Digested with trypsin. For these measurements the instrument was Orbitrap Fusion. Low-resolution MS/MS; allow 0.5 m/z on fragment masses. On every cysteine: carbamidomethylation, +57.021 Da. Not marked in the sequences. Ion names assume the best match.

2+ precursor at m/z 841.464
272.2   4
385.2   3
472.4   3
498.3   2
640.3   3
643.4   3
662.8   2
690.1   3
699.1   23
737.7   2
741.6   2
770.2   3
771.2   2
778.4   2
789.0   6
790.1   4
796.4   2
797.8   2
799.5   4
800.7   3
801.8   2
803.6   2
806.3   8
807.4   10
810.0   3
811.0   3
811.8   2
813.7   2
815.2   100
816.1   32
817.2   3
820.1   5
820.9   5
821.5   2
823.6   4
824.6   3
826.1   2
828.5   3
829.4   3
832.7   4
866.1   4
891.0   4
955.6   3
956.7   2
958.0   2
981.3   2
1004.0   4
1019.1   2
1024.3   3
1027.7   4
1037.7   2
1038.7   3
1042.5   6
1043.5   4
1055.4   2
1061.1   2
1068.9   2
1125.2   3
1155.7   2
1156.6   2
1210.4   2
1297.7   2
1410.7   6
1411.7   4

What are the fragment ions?
y2 +PR = 272.2, y3 +I = 385.2, y4 +L = 498.3, y8 = 955.6, y9 +S = 1042.5, y10 +L = 1155.7, y13²⁺ +PGS = 699.1, b7 = 640.3, b9 +ST = 828.5, b11 +NL = 1055.4, b13 +EL = 1297.7, b14 +I = 1410.7, y8+i = 956.7, y9+i = 1043.5, b14+i = 1411.7

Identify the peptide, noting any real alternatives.
1) IGDPGSLSTNLELIPR (confidence 0.99)

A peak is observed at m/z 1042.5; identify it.
Ion: y9. m/z: 1042.5. Corresponds to the last 9 residues (STNLELIPR), charge 1+.